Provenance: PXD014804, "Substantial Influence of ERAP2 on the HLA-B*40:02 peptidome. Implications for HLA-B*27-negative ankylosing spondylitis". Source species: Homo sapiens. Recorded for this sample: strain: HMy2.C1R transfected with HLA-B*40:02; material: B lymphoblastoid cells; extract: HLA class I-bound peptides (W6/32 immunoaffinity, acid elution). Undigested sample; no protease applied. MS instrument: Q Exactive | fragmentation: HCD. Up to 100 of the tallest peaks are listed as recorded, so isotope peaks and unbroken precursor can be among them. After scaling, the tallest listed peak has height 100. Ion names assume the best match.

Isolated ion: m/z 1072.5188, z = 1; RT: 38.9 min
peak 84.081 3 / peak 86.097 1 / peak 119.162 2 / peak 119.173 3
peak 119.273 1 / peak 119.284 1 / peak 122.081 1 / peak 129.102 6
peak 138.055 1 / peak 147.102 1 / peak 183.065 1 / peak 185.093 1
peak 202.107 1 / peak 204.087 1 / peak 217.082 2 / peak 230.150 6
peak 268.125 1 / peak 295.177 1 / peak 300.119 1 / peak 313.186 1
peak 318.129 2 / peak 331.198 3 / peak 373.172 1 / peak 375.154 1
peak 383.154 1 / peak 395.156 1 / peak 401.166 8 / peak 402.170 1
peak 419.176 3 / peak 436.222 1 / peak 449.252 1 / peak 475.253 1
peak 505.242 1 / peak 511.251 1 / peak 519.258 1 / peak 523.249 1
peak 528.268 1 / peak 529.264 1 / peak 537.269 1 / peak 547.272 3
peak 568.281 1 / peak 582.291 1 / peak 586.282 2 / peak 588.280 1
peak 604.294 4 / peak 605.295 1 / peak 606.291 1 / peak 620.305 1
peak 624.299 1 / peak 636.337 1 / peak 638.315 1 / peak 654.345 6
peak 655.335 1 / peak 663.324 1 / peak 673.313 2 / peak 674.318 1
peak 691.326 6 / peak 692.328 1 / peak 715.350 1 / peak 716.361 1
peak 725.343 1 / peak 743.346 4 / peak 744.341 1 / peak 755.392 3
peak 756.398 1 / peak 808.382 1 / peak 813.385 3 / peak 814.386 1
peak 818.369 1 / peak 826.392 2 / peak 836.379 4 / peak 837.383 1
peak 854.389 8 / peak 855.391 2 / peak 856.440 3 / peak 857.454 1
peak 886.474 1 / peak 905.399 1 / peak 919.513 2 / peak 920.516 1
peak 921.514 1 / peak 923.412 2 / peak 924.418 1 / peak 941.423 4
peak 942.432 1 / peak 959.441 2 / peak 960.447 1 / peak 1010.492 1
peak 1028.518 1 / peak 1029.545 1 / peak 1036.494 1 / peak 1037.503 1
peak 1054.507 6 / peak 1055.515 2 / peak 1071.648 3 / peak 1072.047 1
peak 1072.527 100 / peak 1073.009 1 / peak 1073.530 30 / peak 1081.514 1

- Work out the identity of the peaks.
  - 654.345: y6
- 755.392: y7 +T
- 856.440: y8 +T
- 217.082: b2 +SE
- 318.129: b3 +T
- 419.176: b4 +T
- 547.272: b5 +K
- 604.294: b6 +G
- 691.326: b7 +S
- 854.389: b8 +Y
- 941.423: b9 +S
- 636.337: y6-H2O
- 529.264: b5-H2O
- 586.282: b6-H2O
- 673.313: b7-H2O
- 836.379: b8-H2O
- 923.412: b9-H2O
- 826.392: a8
- 1054.507: p-H2O
- 230.150: int TK
- 313.186: int TTK-H2O
- 331.198: int TTK
- 395.156: int GSYS
- 436.222: int KGSY
- 84.081: Imm-K-NH3
- 86.097: Imm-L/I
- 605.295: b6 iso1
- 674.318: b7-H2O iso1
- 692.328: b7 iso1
- 756.398: y7 iso1
- 837.383: b8-H2O iso1
- 855.391: b8 iso1
- 924.418: b9-H2O iso1
- 942.432: b9 iso1
- 1055.515: p-H2O iso1

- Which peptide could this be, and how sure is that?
  SETTKGSYSL, confident

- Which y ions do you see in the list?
  y6, y7 and y8.

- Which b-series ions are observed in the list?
  b2, b3, b4, b5, b6, b7, b8 and b9.

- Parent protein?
  Tyrosine-protein kinase HCK (HCK, P08631), residues 173 to 182.